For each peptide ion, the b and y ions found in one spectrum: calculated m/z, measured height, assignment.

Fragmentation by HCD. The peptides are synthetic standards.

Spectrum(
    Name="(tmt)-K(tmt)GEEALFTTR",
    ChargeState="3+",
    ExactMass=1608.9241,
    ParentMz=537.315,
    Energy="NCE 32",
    peaks=[(175.119, 66, "y1"), (276.167, 6, "y2"), (294.218, 13, "b1++"), (319.187, 1, "y5++"), (322.728, 5, "b2++"), (377.214, 6, "y3"), (387.250, 34, "b3++"), (451.771, 43, "b4++"), (487.290, 53, "b5++"), (524.283, 15, "y4"), (543.832, 100, "b6++"), (587.428, 1, "b1"), (617.366, 68, "b7++"), (637.367, 12, "y5"), (667.890, 40, "b8++"), (708.404, 24, "y6"), (718.414, 38, "b9++"), (837.446, 15, "y7"), (966.489, 2, "y8"), (973.572, 2, "b5"), (1023.511, 12, "y9"), (1086.656, 3, "b6"), (1233.724, 1, "b7")]
)

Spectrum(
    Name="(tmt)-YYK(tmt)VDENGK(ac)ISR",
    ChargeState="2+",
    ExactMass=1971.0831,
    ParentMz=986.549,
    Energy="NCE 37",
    peaks=[(175.119, 31, "y1"), (262.151, 12, "y2"), (375.235, 14, "y3"), (393.234, 100, "b1"), (545.341, 6, "y4"), (556.297, 41, "b2"), (602.362, 14, "y5"), (628.850, 4, "b6++"), (685.871, 7, "b7++"), (708.904, 6, "y10++"), (714.382, 8, "b8++"), (716.405, 35, "y6"), (790.436, 14, "y11++"), (799.435, 34, "b9++"), (845.448, 100, "y7"), (855.977, 9, "b10++"), (899.493, 4, "b11++"), (913.555, 19, "b3"), (960.474, 16, "y8"), (1012.623, 8, "b4"), (1059.543, 14, "y9"), (1127.650, 34, "b5"), (1256.693, 6, "b6"), (1370.736, 4, "b7"), (1416.801, 7, "y10"), (1427.757, 4, "b8"), (1579.864, 6, "y11"), (1597.863, 3, "b9"), (1797.979, 5, "b11")]
)

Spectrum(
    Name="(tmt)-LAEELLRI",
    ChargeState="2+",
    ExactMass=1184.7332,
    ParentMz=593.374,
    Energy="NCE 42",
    peaks=[(288.203, 16, "y2"), (343.254, 35, "b1"), (401.287, 16, "y3"), (414.291, 16, "b2"), (514.371, 12, "y4"), (527.827, 13, "b7++"), (543.334, 36, "b3"), (643.414, 11, "y5"), (672.377, 100, "b4"), (785.461, 54, "b5"), (843.493, 25, "y7")]
)

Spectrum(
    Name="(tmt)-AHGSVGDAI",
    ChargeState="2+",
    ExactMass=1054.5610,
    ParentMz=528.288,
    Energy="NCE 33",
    peaks=[(132.102, 6, "y1"), (203.139, 7, "y2"), (291.664, 14, "b4++"), (301.207, 2, "b1"), (341.198, 8, "b5++"), (369.708, 8, "b6++"), (427.222, 100, "b7++"), (438.266, 6, "b2"), (462.740, 27, "b8++"), (495.288, 5, "b3"), (582.320, 11, "b4"), (681.388, 6, "b5"), (738.410, 4, "b6"), (853.437, 10, "b7"), (924.474, 6, "b8")]
)

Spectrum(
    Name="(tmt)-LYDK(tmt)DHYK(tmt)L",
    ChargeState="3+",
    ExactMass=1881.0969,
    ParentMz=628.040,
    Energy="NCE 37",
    peaks=[(132.102, 3, "y1"), (343.254, 19, "b1"), (395.245, 4, "y4++"), (489.360, 22, "y2"), (489.805, 5, "b4++"), (506.318, 6, "b2"), (547.318, 100, "b5++"), (615.848, 21, "b6++"), (621.345, 39, "b3"), (631.387, 41, "y6++"), (652.423, 24, "y3"), (688.901, 5, "y7++"), (697.379, 9, "b7++"), (770.432, 25, "y8++"), (789.482, 53, "y4"), (904.509, 6, "y5"), (1093.629, 8, "b5")]
)

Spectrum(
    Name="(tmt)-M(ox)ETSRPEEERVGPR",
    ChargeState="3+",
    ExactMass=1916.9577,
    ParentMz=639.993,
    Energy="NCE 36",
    peaks=[(175.119, 33, "y1"), (272.172, 11, "y2"), (292.685, 22, "y5++"), (329.193, 22, "y3"), (357.206, 67, "y6++"), (421.728, 22, "y7++"), (425.718, 56, "b5++"), (428.262, 33, "y4"), (474.245, 11, "b6++"), (506.248, 11, "b2"), (534.775, 44, "y9++"), (538.766, 11, "b7++"), (603.287, 22, "b8++"), (656.342, 44, "y11++"), (667.808, 11, "b9++"), (706.866, 44, "y12++"), (713.405, 33, "y6"), (745.859, 22, "b10++"), (771.387, 78, "y13++"), (842.448, 44, "y7"), (850.429, 100, "b5"), (872.430, 22, "b13++"), (1068.543, 67, "y9")]
)

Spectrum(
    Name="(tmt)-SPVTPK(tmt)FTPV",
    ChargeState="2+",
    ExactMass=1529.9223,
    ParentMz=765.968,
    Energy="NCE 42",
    peaks=[(215.139, 32, "y2"), (316.187, 6, "y3"), (317.202, 100, "b1"), (414.255, 4, "b2"), (513.323, 30, "b3"), (534.845, 27, "b6++"), (607.871, 3, "y9++"), (608.379, 20, "b7++"), (614.371, 40, "b4"), (658.903, 12, "b8++"), (820.513, 2, "y5"), (917.566, 25, "y6"), (1018.613, 6, "y7"), (1068.682, 1, "b6"), (1117.682, 2, "y8"), (1214.735, 6, "y9"), (1215.750, 3, "b7")]
)